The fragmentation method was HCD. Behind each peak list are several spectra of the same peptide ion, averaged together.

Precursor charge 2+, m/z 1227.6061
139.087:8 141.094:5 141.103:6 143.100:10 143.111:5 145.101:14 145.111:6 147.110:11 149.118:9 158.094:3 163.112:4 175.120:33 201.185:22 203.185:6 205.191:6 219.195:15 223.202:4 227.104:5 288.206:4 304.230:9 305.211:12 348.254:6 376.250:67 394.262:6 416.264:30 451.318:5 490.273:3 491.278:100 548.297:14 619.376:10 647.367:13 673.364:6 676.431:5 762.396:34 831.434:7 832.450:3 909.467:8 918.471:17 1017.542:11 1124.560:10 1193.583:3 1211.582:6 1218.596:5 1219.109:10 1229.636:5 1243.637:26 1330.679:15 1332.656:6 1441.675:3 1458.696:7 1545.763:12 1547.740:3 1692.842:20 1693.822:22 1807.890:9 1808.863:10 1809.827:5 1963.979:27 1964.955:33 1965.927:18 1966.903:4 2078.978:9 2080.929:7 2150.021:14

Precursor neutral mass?
With 1.00728 as the proton mass, (m/z − 1.00728) × 2 = 2453.198 Da.

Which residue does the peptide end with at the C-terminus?
R (arginine).

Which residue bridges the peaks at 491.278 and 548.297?
gap=57.019; residue=glycine (G); residue mass=57.021

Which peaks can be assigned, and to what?
y1+ +R at 175.12, y2+ +I at 288.21, y4+ +GA at 416.26, y6+ +QE at 673.36, y8+ +GT at 831.43, y9+ +S at 918.47, y10+ +V at 1017.54, y12+ +PE at 1243.64, y13+ +S at 1330.68, y14+ +Q at 1458.70, y15+ +S at 1545.76, y16+ +F at 1692.84, y17+ +D at 1807.89, y19+ +GV at 1963.98, y20+ +N(+0.98) at 2078.98, b1+ +(+304.21)-A at 376.25, b2+ +N(+0.98) at 491.28, b3+ +G at 548.30, b4+ +V at 647.37, b5+ +D at 762.40, b6+ +F at 909.47, b8+ +SQ at 1124.56, b9+ +S at 1211.58, y1-NH3+ at 158.09, y14-NH3+ at 1441.68, b9-H2O+ at 1193.58, b19-NH3+ at 2150.02, a1+ at 348.25, a4+ at 619.38, prec-H2O++ at 1218.60, prec-NH3++ at 1219.11, int(PE) at 227.10, cleaved tag at 305.21, y8+ 13C at 832.45, y16+ 13C at 1693.82, y19+ 13C at 1964.96, y19+ 13C2 at 1965.93, y19+ 13C3 at 1966.90

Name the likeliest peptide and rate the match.
(+304.21)-AN(+0.98)GVDFSQSPEVSGTQEGAIR
ID confidence: 99%
Runners-up: n/a

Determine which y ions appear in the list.
y1, y2, y4, y6, y8, y9, y10, y12, y13, y14, y15, y16, y17, y19 and y20.

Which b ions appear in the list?
b1, b2, b3, b4, b5, b6, b8 and b9.